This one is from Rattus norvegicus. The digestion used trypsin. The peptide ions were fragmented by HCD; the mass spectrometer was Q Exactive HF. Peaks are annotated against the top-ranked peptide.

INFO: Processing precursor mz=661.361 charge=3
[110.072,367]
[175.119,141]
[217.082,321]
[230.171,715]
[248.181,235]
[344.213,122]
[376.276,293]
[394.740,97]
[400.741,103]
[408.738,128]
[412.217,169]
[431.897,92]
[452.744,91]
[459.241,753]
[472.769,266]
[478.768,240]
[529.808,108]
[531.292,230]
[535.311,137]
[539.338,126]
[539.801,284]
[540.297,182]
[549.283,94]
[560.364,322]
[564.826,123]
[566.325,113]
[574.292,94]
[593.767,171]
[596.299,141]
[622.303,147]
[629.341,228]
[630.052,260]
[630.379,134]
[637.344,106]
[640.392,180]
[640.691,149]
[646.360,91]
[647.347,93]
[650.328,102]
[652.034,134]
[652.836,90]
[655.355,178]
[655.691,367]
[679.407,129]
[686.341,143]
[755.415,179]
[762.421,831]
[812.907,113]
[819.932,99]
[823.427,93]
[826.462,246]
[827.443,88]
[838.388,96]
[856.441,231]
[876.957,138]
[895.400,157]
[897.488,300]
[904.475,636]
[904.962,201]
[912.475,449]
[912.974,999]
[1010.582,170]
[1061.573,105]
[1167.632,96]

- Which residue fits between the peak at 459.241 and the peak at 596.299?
  A gap of 137.058 fits histidine (H), residue mass 137.059.

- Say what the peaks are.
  {"376.276": "y1 +K[+229.1629]", "560.364": "y3 +PS", "904.475": "y6 +PSC[+57.0215]", "452.744": "y6(2+)", "637.344": "y9(2+) +NVR", "762.421": "y11(2+) +HL", "819.932": "y12(2+) +D", "344.213": "b1 +[+229.1629]-N", "459.241": "b2 +D", "596.299": "b3 +H", "823.427": "b5 +LN", "412.217": "b5(2+)", "539.801": "b7(2+) +VR", "1061.573": "b7-NH3", "531.292": "b7-NH3(2+)", "655.355": "prec-H2O(3+)", "110.072": "imm. H", "230.171": "tag ion", "655.691": "prec-H2O(3+)+i"}

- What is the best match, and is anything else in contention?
  [+229.1629]-NDHLNVRPSC[+57.0215]PSK[+229.1629] (99%)